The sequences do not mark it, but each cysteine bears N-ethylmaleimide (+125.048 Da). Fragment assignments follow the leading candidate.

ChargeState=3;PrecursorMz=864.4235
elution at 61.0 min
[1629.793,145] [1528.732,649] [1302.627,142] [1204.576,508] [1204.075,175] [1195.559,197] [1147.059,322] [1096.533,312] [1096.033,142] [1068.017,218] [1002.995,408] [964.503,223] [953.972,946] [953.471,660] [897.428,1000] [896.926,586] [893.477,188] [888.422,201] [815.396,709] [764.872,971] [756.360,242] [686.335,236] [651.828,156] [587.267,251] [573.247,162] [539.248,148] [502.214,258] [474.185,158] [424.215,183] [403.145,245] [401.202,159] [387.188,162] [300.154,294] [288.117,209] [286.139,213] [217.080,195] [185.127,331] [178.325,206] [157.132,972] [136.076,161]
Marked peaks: 897.428 = b17-H2O++, 157.132 = a2, 764.872 = y13++, 953.972 = b18-H2O++, 815.396 = y14++, 953.471 = y16++, 1528.732 = y13, 896.926 = y15++, 1002.995 = y17++, 185.127 = b2, 1096.533 = y19++ iso1, 300.154 = b3, 587.267 = b6, 403.145 = int(DTGE), 756.360 = y13-NH3++, 686.335 = b7, 964.503 = y8, 286.139 = int(GEV), 288.117 = int(TGE), 888.422 = y15-NH3++, 1195.559 = y21-NH3++, 217.080 = int(DT), 893.477 = y7, 424.215 = y3, 1204.075 = y21++, 387.188 = int(IDTG), 136.076 = Y immonium, 401.202 = b4, 651.828 = y11++, 539.248 = y4, 1629.793 = y14, 1096.033 = y19++, 1302.627 = y11
Possible peptides:
#1 AIDTGEVIYTPESNHALLQDNYK | 99%
Chemical formula: C114H175N29O40 | Calculated mass: 2590.2551 Da | Mass error: -2.5 ppm | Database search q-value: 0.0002 | Order not shown by the fragments: A1-I2, G5-E6, P11-E12, S13-H15, L17-Q19, N21-K23

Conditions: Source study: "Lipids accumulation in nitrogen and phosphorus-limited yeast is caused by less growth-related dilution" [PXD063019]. Species listed for the study: Yarrowia lipolytica and Rhodotorula toruloides. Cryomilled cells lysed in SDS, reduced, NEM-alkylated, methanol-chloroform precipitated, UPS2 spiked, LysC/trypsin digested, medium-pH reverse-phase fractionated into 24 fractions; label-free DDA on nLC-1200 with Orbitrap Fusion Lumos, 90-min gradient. Sample details: strain: IFO0880; material: cells; method: label-free data-dependent acquisition, Orbitrap Fusion Lumos. Cleaved with trypsin. Fragmented by HCD.